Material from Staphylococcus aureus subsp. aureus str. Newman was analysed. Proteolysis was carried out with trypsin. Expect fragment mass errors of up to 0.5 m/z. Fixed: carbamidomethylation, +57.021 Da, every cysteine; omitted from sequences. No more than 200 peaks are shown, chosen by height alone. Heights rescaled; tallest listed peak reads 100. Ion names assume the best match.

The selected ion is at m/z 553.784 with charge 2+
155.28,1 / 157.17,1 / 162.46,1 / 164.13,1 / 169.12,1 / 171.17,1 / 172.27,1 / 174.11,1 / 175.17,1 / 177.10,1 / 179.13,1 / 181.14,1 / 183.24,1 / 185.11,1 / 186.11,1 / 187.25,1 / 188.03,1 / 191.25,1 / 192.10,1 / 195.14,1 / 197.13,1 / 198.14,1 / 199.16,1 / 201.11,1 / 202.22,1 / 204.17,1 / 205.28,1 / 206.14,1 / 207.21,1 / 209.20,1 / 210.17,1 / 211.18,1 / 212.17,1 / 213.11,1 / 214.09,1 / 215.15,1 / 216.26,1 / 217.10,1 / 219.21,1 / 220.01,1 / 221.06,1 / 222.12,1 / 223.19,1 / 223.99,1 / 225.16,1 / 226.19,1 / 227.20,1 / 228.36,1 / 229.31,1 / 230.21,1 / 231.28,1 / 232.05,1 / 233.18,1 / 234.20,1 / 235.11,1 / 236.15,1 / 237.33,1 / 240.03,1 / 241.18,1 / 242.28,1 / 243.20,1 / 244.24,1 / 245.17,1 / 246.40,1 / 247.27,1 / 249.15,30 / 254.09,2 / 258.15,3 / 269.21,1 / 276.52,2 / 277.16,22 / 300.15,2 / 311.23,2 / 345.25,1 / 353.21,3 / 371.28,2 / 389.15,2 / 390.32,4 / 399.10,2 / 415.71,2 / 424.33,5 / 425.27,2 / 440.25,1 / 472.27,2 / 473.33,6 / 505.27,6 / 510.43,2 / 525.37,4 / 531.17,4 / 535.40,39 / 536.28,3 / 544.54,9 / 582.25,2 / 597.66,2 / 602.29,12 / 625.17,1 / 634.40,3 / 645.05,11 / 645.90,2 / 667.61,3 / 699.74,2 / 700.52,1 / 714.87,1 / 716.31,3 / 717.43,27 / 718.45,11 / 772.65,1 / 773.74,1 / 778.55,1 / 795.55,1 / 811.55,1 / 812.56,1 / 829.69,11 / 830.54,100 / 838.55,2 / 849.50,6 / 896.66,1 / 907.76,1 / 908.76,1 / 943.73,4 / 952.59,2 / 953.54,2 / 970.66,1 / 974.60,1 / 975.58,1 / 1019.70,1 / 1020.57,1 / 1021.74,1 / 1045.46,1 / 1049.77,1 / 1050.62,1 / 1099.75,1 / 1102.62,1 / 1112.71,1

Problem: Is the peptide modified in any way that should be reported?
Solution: Yes. What should be reported: a heavy SILAC label on K9.

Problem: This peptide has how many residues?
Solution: The peptide has 9 residues.

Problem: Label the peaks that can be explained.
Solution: y7 = 830.54, a2 = 249.15, y6 = 717.43, b2 = 277.16, y5 = 602.29, y6 isotope = 718.45, precursor-H2O++ = 544.54, b4 = 505.27, y4 = 473.33, y8 = 943.73, b3 = 390.32, b5 = 634.40, y7++ = 415.71, b7 = 838.55

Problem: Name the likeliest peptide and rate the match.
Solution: YLLDEGFNK[Label:13C(6)15N(2)]
Estimated probability: 0.99

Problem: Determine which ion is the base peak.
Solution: You are looking at y7 at m/z 830.54, which corresponds to the last 7 residues (LDEGFNK), charge 1+.

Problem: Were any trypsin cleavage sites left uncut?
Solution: No.

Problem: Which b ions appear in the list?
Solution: b2, b3, b4, b5 and b7.

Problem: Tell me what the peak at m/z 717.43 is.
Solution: The ion y6 accounts for m/z 717.43: the last 6 residues (DEGFNK), charge 1+.